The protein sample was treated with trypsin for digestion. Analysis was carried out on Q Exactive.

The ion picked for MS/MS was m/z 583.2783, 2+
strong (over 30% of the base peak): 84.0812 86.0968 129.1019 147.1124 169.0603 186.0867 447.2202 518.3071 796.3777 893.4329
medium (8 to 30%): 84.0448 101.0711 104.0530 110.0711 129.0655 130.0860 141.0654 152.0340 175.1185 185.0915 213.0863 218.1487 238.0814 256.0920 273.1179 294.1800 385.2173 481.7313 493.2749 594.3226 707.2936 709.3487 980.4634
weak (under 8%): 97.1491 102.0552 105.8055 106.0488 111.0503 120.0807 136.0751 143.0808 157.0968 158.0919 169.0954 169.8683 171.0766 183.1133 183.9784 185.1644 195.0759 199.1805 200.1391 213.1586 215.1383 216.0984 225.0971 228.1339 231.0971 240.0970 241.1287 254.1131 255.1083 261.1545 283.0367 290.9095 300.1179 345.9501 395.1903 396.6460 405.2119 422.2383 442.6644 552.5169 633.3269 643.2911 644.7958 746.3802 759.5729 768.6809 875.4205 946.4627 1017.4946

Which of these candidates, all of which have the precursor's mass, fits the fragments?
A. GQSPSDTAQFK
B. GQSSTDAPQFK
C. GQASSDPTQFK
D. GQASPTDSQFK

A, namely GQSPSDTAQFK.

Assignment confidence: 99%
Labelled peaks: y1+ 147.1124 | y2+ 294.1800 | y3+ 422.2383 | y4+ 493.2749 | y5+ 594.3226 | y6+ 709.3487 | y7+ 796.3777 | y8+ 893.4329 | y8++ 447.2202 | y9+ 980.4634 | b2+ 186.0867 | b3+ 273.1179 | y1-H2O+ 129.1019 | y1-NH3+ 130.0860 | y3-NH3+ 405.2119 | y8-H2O+ 875.4205 | y9-H2O++ 481.7313 | b2-NH3+ 169.0603 | b3-H2O+ 255.1083 | b3-NH3+ 256.0920 | a2+ 158.0919 | internal SP-CO 157.0968 | internal SP 185.0915 | internal QS 216.0984 | internal PSD 300.1179 | imm Q-NH3 84.0448 | imm K-NH3 84.0812 | imm Q 101.0711 | imm F 120.0807